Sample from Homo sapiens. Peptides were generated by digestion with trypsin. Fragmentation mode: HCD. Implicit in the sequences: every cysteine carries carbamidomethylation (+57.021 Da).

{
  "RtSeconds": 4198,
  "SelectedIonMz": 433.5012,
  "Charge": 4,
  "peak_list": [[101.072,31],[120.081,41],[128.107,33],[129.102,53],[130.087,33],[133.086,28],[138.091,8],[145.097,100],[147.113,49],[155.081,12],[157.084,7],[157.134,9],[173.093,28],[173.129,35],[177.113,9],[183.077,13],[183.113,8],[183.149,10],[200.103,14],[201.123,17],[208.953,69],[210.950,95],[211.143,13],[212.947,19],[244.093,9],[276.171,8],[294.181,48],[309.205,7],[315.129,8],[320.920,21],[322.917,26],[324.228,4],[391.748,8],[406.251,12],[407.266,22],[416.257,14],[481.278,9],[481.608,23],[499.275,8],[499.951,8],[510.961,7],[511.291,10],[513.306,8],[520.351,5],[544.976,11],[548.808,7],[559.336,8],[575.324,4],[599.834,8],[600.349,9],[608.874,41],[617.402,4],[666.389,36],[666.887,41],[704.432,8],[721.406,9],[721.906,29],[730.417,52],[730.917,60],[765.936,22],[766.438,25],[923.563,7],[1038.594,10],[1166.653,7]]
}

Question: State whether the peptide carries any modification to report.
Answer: The answer is no.

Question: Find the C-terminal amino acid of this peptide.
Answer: Residue: lysine (K).

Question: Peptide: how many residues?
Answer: It contains 15 residues.

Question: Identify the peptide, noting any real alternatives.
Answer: VTAQDVRKESPLLFK
Confidence: very strong, 99%

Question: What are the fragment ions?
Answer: 101.072 immonium Q | 120.081 immonium F | 129.102 y1-H2O | 130.087 y1-NH3 | 147.113 y1 | 173.129 a2 | 183.113 b2-H2O | 201.123 b2 | 276.171 y2-H2O | 294.181 y2 | 309.205 y5^2+ | 315.129 internal AQD | 324.228 internal PLL | 406.251 y10^3+ | 407.266 y3 | 510.961 y13^3+ | 511.291 y13^3+ 13C | 520.351 y4 | 559.336 y9^2+ | 608.874 y10^2+ | 617.402 y5 | 666.389 y11^2+ | 666.887 y11^2+ 13C | 704.432 y6 | 721.406 y12-H2O^2+ | 721.906 y12-NH3^2+ | 730.417 y12^2+ | 730.917 y12^2+ 13C | 765.936 y13^2+ | 766.438 y13^2+ 13C

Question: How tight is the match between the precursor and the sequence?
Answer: The theoretical m/z is 433.5004, which gives an error of +1.7 ppm.